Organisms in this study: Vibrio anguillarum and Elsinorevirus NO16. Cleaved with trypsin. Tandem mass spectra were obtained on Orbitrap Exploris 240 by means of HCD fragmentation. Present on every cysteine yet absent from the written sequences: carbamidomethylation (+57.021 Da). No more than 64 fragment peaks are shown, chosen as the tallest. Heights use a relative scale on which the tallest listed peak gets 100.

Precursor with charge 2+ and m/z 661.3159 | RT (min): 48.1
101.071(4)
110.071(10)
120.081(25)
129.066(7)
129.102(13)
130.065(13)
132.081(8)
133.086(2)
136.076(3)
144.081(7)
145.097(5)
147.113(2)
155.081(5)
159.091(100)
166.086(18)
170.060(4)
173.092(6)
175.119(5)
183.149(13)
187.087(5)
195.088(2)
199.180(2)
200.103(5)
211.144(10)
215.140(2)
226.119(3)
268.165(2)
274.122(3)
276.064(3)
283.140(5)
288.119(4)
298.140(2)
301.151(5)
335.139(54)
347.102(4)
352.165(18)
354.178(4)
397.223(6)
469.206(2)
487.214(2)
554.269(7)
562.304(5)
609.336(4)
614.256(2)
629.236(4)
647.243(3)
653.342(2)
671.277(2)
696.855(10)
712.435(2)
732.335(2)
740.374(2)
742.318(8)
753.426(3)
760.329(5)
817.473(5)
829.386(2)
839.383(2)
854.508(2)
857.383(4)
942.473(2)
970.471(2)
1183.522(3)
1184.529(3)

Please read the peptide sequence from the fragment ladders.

Converting the precursor at m/z 661.3159 (2+) to neutral mass gives 1320.617 Da.

The y ladder begins at 19.018 (water plus a proton) and is read from the C-terminus:
y1 166.086: +147.068 = F
y2 352.165: +186.079 = W
y4 562.304: +210.139 = a gap that fits L/I + P (order open)
Taking the last y ion from MH+ leaves 759.32 = a gap, left open

b ladder (N-terminus first), start = proton (1.007):
b? 129.066: +128.059 = a gap that fits Q, or A + G (order open)
b? 200.103: +71.037 = A
b? 301.151: +101.048 = T
b? 487.214: +186.063 = a gap that fits W, or A + D, or E + G (order open)
b? 647.243: +160.029 = C(+57.02)
b? 760.329: +113.086 = L/I
b? 857.383: +97.054 = P
b? 970.471: +113.088 = L/I
Interval from the last b ion to the full peptide (MH+ less H2O): 333.14 = a gap that fits F + W (order open)

Combined: <128.059>AT<186.063>CLPLWF. These steps give only the mass of each gap. L is written for L/I.

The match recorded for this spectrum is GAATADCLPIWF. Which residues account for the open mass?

GA weighs 128.059, for the gap of 128.059.
AD weighs 186.064, for the gap of 186.063.
Its calculated mass is 1320.617 Da, and the precursor gives 1320.617.

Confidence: 0.99
Fragment matches:
159.091: imm W
120.081: imm F
166.086: y1
352.165: y2
183.149: internal LP-CO
211.144: internal LP
742.318: b8-H2O
129.066: b2
397.223: internal PIW
173.092: internal AT
155.081: internal AT-H2O
200.103: b3
283.140: b4-H2O
145.097: internal AT-CO
760.329: b8
562.304: y4
301.151: b4
857.383: b9
288.119: internal TAD
101.071: a2
347.102: internal ADC
629.236: b7-H2O
354.178: b5-H2O
647.243: b7
276.064: internal DC
274.122: internal CL
970.471: b10
487.214: b6
829.386: a9
469.206: b6-H2O
732.335: a8
942.473: a10